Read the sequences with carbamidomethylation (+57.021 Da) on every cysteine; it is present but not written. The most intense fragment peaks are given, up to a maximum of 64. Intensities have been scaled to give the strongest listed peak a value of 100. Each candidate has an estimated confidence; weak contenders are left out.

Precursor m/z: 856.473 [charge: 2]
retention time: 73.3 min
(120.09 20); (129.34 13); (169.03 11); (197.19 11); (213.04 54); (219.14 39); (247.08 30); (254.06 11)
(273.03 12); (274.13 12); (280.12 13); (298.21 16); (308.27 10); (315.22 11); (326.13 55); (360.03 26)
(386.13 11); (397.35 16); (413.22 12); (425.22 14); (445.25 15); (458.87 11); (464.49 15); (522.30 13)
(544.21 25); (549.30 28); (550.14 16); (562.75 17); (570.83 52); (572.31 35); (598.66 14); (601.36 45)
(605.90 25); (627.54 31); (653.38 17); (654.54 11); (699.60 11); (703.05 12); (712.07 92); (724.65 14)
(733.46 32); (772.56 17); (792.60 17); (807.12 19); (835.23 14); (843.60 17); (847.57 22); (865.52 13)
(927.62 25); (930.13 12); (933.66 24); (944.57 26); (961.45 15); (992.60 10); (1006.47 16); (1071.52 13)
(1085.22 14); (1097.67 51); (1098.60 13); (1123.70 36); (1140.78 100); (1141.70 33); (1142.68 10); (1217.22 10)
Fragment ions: 120.09 [immonium F], 219.14 [a(2)], 247.08 [b(2)], 274.13 [y(2)], 326.13 [b(3)-H2O], 522.30 [y(9) 2+], 570.83 [y(10) 2+], 572.31 [b(5)], 601.36 [y(5)], 627.54 [y(11) 2+], 733.46 [y(13) 2+], 772.56 [y(6)], 807.12 [y(14) 2+], 843.60 [y(7)], 847.57 [precursor-H2O 2+], 944.57 [y(8)], 1140.78 [y(10)], 1141.70 [y(10) 13C]
Possible sequences:
#1 VFPDLPVTAK(+43.01)PTEVR (90%)
Chemical formula: C78H126N20O23; Bonds covered: 10 of 14; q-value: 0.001

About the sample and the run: organism=Methylorubrum extorquens PA1. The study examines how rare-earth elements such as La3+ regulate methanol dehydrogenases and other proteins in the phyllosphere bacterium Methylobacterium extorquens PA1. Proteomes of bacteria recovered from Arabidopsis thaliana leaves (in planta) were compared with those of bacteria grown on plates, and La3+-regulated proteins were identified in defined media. Experimental condition: strain: PA1; material: bacterial cells. Protein digestion was performed with trypsin. Measured on Orbitrap Fusion (HCD). Low-resolution MS/MS; allow 0.5 m/z on fragment masses.